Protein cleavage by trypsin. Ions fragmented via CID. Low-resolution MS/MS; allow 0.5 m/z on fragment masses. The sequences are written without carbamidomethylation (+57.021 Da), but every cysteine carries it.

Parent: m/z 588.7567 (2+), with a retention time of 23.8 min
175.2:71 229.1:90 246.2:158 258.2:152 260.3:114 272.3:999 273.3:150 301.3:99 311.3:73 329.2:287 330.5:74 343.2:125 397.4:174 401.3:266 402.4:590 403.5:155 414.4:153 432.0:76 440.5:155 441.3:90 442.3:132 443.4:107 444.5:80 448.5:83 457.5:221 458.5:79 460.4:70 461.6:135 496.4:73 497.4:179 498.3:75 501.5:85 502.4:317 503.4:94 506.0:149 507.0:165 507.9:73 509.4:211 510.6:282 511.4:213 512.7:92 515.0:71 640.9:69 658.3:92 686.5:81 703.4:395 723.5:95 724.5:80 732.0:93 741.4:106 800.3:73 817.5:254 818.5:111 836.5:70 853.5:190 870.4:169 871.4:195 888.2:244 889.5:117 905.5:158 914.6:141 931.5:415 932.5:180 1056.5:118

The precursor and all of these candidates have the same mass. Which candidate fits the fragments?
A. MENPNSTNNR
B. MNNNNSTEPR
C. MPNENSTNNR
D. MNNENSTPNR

Pick B, MNNNNSTEPR.

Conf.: high
Interpreted peaks: 175.2 = y1 | 229.1 = b2-NH3 | 246.2 = b2 | 272.3 = y2 | 343.2 = b3-NH3 or y6-H2O^2 | 401.3 = y3 | 502.4 = y4 | 503.4 = y4 M+1 | 658.3 = b6-NH3 | 703.4 = y6 | 817.5 = y7 | 818.5 = y7 M+1 | 905.5 = b8 | 931.5 = y8 | 932.5 = y8 M+1